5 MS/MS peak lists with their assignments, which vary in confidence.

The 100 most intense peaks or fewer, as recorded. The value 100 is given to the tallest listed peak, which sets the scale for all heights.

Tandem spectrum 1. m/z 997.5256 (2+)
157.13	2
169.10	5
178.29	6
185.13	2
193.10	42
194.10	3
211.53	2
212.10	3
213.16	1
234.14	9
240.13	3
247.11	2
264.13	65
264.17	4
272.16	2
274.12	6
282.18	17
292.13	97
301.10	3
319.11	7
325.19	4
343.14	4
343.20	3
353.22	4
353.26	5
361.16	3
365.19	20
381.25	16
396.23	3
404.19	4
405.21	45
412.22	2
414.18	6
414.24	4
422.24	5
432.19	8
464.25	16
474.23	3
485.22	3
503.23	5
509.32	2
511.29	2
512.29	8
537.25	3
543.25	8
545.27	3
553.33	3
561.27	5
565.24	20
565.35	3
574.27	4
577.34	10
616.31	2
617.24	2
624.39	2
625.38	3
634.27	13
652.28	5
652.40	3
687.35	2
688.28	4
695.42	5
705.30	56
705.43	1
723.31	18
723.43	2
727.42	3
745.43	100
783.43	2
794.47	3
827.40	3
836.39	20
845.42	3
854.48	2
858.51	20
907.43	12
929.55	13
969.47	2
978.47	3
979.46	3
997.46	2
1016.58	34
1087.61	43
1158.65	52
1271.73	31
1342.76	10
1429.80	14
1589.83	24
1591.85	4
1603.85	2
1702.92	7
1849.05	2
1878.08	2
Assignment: (cam)-YAIC(cam)SALAASALPALVMSK (0.75)
Fragment annotation: AI-CO internal at 157.13; PA internal at 169.10; AI internal at 185.13; a1+ at 193.10; a1+ M+1 at 194.10; LV internal at 213.16; y2+ at 234.14; a2+ at 264.13; SAL internal at 272.16; IC(cam) internal at 274.12; ALP internal at 282.18; b2+ at 292.13; C(cam)SA-H2O internal at 301.10; C(cam)SA internal at 319.11; IC(cam)S-H2O internal at 343.14; SALA internal at 343.20; ALPA internal at 353.22; IC(cam)S internal at 361.16; y3+ at 365.19; PALV internal at 381.25; b3+ at 405.21; AIC(cam)S internal at 432.19; y4+ at 464.25; PALVM internal at 512.29; b4+ at 565.24; y5+ at 577.34; b5-H2O+ at 634.27; b5+ at 652.28; b6-H2O+ at 705.30; b6+ at 723.31; y7-H2O+ at 727.42; y7+ at 745.43; b7+ at 836.39; y8+ at 858.51; b8+ at 907.43; y9+ at 929.55; b9+ at 978.47; y10+ at 1016.58; y11+ at 1087.61; y12+ at 1158.65; y13+ at 1271.73; y14+ at 1342.76; y15+ at 1429.80; y16+ at 1589.83; y17+ at 1702.92

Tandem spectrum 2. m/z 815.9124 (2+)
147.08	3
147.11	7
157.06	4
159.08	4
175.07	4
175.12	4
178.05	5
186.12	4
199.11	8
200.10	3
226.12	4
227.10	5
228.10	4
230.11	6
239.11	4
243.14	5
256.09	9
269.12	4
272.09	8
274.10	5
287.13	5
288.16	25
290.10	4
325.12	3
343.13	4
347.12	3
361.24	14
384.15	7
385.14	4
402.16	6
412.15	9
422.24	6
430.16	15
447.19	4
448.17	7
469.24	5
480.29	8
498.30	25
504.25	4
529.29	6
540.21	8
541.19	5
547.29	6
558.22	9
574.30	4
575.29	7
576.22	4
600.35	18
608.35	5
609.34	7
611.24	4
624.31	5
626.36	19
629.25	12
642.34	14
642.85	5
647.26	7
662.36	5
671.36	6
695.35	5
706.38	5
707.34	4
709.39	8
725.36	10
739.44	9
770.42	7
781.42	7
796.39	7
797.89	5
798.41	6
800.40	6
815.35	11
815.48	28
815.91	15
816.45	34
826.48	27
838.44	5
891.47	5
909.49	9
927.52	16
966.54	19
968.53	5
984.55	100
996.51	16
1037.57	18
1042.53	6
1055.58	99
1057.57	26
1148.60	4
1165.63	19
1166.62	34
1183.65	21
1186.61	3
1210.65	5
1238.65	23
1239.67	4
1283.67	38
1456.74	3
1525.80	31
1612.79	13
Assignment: SSDGTQAGTSIQHTLK (0.90)
Fragment annotation: a2+ at 147.08; y1+ at 147.11; b2-H2O+ at 157.06; GT internal at 159.08; b2+ at 175.07; QA internal at 200.10; TQ internal at 230.11; HT internal at 239.11; DGT-H2O internal at 256.09; GTQ-H2O internal at 269.12; b3-H2O+ at 272.09; DGT internal at 274.10; GTQ internal at 287.13; b3+ at 290.10; b4+ at 347.12; y3+ at 361.24; DGTQ internal at 402.16; b5-H2O+ at 430.16; b5+ at 448.17; y4-H2O+ at 480.29; y4+ at 498.30; b6-H2O+ at 558.22; b6+ at 576.22; y5-H2O+ at 608.35; y5-NH3+ at 609.34; y5+ at 626.36; b7-H2O+ at 629.25; y12++ at 642.85; b7+ at 647.26; y13-H2O++ at 662.36; y13++ at 671.36; y6+ at 739.44; precursor++ at 815.91; y7+ at 826.48; y8+ at 927.52; y9-H2O+ at 966.54; y9+ at 984.55; y10-H2O+ at 1037.57; y10+ at 1055.58; y11-H2O+ at 1165.63; y11-NH3+ at 1166.62; y11+ at 1183.65; y14+ at 1456.74

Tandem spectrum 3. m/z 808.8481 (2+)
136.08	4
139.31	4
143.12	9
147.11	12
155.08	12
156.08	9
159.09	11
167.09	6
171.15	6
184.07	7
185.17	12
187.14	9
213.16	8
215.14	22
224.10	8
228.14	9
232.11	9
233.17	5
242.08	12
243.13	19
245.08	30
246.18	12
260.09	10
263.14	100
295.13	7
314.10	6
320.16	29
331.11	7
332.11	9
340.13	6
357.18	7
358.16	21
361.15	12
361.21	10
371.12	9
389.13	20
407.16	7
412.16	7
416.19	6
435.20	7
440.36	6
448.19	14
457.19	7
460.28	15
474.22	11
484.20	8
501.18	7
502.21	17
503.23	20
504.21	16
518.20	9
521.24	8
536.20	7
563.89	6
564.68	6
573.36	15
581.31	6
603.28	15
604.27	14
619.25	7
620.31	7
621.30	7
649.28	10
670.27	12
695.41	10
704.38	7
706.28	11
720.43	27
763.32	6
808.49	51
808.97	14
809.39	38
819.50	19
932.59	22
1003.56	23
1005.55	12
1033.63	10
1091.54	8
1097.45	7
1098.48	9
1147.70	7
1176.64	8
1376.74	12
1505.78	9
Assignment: GSDELFSTC(cam)VSNGPF (0.99)
Fragment annotation: b3-H2O+ at 242.08; b3+ at 260.09; y2+ at 263.14; SDE-H2O internal at 314.10; y3+ at 320.16; SDE internal at 332.11; DEL internal at 358.16; b4-H2O+ at 371.12; b4+ at 389.13; STC(cam)V internal at 448.19; a5+ at 474.22; b5-H2O+ at 484.20; b5+ at 502.21; y5-H2O+ at 503.23; y5-NH3+ at 504.21; y5+ at 521.24; y6-NH3+ at 603.28; y6+ at 620.31; b6+ at 649.28; y7-NH3+ at 763.32; y10-NH3+ at 1098.48

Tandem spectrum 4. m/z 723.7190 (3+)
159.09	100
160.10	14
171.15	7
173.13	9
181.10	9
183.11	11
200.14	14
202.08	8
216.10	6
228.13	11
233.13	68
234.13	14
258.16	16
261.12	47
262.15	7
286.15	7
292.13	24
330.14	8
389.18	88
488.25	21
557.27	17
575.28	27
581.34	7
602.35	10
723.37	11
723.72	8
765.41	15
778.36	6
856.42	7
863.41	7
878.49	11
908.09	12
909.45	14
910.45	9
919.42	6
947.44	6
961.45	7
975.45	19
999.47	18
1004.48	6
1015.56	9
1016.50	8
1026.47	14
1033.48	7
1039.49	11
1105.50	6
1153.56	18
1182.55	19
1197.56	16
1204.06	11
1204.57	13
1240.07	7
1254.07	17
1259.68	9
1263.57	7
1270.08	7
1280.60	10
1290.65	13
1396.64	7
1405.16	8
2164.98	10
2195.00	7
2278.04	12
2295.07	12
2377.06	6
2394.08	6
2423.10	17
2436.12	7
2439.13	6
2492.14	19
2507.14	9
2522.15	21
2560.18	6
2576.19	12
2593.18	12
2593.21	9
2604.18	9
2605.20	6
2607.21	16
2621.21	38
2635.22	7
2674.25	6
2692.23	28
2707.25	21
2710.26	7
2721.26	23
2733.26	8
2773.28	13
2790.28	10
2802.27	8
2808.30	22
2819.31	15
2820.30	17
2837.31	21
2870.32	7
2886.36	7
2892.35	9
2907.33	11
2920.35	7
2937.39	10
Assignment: LETLHISDPFHIYPASVTK as its M+1 isotope (0.70)
Fragment annotation: y6+ at 602.35; y7+ at 765.41; y15++ at 856.42; y8+ at 878.49; b8+ at 909.45; y9+ at 1015.56; b10+ at 1153.56; y11+ at 1259.68; b11+ at 1290.65

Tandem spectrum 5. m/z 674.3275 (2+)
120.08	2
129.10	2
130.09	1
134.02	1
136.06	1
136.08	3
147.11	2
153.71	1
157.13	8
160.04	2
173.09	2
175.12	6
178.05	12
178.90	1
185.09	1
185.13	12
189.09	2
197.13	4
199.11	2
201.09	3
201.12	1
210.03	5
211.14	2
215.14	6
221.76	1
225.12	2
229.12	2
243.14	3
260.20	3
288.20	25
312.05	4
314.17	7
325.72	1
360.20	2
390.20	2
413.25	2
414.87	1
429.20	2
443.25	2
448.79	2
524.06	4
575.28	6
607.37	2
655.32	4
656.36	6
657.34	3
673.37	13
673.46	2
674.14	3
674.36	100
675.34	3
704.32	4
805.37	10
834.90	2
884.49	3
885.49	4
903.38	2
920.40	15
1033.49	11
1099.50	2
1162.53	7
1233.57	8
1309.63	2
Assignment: IAELDTEANNEK as its M+1 isotope (0.99)
Fragment annotation: y1-H2O+ at 129.10; y1-NH3+ at 130.09; y1+ at 147.11; a2+ at 157.13; b2+ at 185.13; b3+ at 314.17; y3+ at 390.20; AELD internal at 429.20; y5+ at 575.28; y6+ at 704.32; y7+ at 805.37; y8-NH3+ at 903.38; y8+ at 920.40; y9+ at 1033.49; y10+ at 1162.53; y11+ at 1233.57

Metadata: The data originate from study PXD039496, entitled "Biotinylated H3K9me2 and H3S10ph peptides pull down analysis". The material is from Mus musculus. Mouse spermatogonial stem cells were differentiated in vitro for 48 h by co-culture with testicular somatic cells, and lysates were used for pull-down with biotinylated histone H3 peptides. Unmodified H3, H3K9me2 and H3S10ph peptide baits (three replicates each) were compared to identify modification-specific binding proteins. The proteins were cleaved with trypsin. What were the spectra measured on? Orbitrap Fusion Lumos. The peak lists were processed by MaxQuant, which moves fragments of known charge to their 1+ m/z.